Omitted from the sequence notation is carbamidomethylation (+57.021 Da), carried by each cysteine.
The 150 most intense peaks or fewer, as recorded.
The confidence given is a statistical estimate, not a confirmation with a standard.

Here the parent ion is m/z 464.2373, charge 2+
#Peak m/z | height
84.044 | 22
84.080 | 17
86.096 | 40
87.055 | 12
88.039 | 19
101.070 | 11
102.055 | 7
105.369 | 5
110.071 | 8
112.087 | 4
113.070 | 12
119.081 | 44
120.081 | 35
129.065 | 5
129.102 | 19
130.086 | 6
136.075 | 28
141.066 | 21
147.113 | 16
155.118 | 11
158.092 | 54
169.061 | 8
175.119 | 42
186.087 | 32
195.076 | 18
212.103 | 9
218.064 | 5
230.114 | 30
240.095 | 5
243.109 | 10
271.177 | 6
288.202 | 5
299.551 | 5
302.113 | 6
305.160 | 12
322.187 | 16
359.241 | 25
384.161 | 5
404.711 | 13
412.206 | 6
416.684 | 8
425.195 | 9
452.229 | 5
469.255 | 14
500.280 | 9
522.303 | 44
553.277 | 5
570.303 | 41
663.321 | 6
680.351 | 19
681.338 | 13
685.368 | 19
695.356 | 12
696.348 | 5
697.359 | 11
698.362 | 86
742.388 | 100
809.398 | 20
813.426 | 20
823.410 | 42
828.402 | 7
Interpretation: TQQTFFR
ID confidence: very high
Error: -1.0 ppm; Source protein: Cysteine repeat modular protein A (TGRH88_069420, A0A7J6K144); Species: Toxoplasma gondii
Marked peaks: {"698.362": "y5", "158.092": "y1-NH3", "175.119": "y1", "570.303": "y4", "120.081": "immonium F", "230.114": "b2", "84.044": "immonium Q-NH3", "809.398": "y6-NH3", "680.351": "y5-H2O", "322.187": "y2", "469.255": "y3", "404.711": "y6-H2O^2+", "681.338": "y5-NH3", "305.160": "y2-NH3", "101.070": "immonium Q", "212.103": "b2-H2O", "553.277": "y4-NH3", "452.229": "y3-NH3", "112.087": "immonium R-NH3"}

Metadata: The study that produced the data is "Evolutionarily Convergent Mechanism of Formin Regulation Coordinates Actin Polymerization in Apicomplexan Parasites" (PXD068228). Species sampled: Toxoplasma gondii ME49. Experimental condition: strain: ME49; extract: in-gel tryptic digest. Digestion was done with trypsin. Recorded on Orbitrap Eclipse.